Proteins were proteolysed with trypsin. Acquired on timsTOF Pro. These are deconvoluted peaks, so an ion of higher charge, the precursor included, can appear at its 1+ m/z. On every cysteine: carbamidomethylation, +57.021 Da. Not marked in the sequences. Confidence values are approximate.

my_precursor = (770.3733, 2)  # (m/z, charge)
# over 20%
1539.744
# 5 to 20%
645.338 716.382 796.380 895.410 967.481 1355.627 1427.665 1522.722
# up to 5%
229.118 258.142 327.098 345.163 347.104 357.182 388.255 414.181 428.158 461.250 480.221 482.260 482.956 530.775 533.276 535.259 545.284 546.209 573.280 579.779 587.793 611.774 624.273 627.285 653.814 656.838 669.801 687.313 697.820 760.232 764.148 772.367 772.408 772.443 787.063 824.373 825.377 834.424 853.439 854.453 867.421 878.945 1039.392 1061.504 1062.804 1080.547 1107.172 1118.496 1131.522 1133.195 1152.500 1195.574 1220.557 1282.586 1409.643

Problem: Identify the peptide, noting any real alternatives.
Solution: LACDLNHAPCIQK
How sure: 99%

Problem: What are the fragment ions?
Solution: y3 at 388.26, y5 at 645.34, y6 at 716.38, y7 at 853.44, y8 at 967.48, y9 at 1080.55, y10 at 1195.57, y11 at 1355.63, b3 at 345.16, b5 at 573.28, b6 at 687.31, b7 at 824.37, b8 at 895.41, b10 at 1152.50, y2-17 at 258.14, y11-17^2 at 669.80, y12-17 at 1409.64, a7 at 796.38, a8 at 867.42, prec at 1539.74, int. ACD at 347.10, int. DLNH at 480.22

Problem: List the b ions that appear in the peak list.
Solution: b3, b5, b6, b7, b8 and b10.